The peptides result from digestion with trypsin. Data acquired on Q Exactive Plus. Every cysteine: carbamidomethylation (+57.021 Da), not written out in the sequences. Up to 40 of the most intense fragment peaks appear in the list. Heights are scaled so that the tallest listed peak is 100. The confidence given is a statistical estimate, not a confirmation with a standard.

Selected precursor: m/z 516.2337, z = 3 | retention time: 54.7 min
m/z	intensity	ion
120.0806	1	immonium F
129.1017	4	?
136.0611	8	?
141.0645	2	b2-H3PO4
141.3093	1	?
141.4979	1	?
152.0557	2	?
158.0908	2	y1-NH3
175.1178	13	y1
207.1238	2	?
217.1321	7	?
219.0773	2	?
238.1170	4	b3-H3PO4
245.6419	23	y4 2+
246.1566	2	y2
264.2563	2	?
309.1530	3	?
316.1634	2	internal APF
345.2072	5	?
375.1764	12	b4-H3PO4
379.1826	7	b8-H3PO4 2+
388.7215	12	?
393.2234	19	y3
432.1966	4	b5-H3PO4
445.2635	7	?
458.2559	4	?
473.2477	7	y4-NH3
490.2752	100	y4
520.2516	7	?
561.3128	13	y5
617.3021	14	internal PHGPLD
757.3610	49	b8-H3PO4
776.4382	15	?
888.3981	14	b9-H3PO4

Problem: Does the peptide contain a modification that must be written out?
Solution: Yes. On the peptide: phosphorylation on S1.

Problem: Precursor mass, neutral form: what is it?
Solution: Mass (neutral) 1545.679 Da, computed as (m/z − 1.00728) × 3.

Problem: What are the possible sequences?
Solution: S[+79.9663]APHGPLDMAPFAR (very high, 99%)

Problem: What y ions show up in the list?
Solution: y1, y2, y3, y4 and y5.